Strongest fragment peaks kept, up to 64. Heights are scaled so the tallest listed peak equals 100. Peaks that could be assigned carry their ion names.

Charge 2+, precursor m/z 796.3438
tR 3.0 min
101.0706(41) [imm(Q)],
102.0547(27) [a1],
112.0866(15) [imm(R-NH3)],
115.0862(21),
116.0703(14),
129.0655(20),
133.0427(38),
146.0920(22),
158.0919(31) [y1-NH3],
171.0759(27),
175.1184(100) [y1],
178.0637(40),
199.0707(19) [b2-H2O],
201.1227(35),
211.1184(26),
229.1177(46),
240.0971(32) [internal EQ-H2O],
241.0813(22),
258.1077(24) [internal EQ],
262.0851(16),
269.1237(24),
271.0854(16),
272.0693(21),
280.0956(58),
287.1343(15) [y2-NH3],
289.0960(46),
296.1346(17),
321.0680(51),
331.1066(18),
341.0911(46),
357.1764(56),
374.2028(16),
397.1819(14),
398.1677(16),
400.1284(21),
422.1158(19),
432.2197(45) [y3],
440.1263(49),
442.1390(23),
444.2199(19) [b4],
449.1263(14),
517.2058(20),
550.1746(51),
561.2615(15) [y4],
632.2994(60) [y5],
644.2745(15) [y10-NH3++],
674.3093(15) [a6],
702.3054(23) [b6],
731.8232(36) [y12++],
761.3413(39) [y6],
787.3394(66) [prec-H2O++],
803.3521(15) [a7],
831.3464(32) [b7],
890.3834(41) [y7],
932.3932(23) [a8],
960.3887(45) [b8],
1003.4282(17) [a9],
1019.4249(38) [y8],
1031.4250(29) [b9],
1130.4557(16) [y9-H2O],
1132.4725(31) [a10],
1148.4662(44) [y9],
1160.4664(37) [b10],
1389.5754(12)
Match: ESAREEEEAEQER
Confidence: very strong, 99%
Could also be: none close
Modified residues: none
Formula: C61H98N20O30
Monoisotopic mass: 1590.6758 Da
Precursor mass error: -1.7 ppm
Share of listed intensity explained: 52%
Cleavages seen: 9 of 12
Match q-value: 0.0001
From protein: Neurosecretory protein VGF (VGF, O15240)
Protein positions: 359-371
Organism: Homo sapiens
Precursor neutral mass: 1590.673 Da
Residues the ladder does not order: S2-R4, Q11-E12

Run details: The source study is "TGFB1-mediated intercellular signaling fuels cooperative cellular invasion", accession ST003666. The sample was prepared from Homo sapiens. Conditioned media from leader and follower cultures; label-free LC-MS/MS proteomics on Orbitrap Fusion Lumos, searched against human UniProtKB/Swiss-Prot. The sample: material: conditioned medium; strain: leader subpopulation. The digesting enzyme was trypsin. Instrument: Thermo Orbitrap Fusion Lumos Tribrid (fragmentation by HCD).